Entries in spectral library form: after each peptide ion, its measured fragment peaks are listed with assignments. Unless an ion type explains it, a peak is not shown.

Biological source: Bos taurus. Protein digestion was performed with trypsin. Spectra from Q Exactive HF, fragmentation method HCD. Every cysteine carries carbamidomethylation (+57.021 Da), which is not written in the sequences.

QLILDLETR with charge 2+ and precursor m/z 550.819
175.119,59 [y1]
214.154,51 [a2]
224.140,41 [b2-H2O]
242.149,42 [b2]
276.165,41 [y2]
518.298,45 [y4]
541.815,100 [parent-H2O++]
633.323,87 [y5]
746.406,98 [y6]
859.493,76 [y7]
Estimated confidence: high